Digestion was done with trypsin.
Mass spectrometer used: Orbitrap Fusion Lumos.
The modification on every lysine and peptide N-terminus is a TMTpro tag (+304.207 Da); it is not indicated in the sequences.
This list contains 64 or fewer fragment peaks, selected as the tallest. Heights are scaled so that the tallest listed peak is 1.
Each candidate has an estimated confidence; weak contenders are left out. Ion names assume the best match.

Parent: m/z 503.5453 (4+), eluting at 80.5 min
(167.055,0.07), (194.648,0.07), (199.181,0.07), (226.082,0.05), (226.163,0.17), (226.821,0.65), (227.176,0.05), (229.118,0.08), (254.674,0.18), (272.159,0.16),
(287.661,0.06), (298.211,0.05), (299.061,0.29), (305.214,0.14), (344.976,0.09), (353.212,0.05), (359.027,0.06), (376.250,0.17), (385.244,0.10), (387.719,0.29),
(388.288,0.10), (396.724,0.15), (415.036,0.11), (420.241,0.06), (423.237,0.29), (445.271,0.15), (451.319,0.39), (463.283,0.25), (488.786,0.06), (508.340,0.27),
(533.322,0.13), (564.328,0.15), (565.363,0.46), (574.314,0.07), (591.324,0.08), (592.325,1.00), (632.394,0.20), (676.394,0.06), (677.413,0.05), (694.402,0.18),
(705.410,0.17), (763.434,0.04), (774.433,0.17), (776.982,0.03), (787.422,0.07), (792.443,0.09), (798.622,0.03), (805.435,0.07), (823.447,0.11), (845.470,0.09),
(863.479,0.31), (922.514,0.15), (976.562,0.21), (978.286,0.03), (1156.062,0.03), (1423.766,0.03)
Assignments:
y1 451.319
y1++ 226.163
y2 508.340
y2++ 254.674
y3 565.363
y4 694.402
y5 823.447
y6 922.514
b1 376.250
b2 463.283
b3 592.325
b4 705.410
b5 792.443
b6 863.479
b7 976.562
y4-H2O 676.394
y5-H2O 805.435
b2-H2O 445.271
b3-H2O 574.314
b5-H2O 774.433
b6-H2O 845.470
a3 564.328
a4 677.413
int. LI-CO 199.181
int. LI 227.176
int. VE 229.118
int. ISA 272.159
int. ALI 298.211
int. ISAL 385.244
cleaved tag 305.214
Proposed peptides:
#1 ASEISALIVEEGGK | confident, 99%
PTMs: only the fixed ones
Formula: C76[13C]14H153N17[15N]4O29
Calculated mass: 2010.1494 Da
Precursor mass error: +1.3 ppm
Matched intensity: 64%
Residues whose order the peaks leave open: none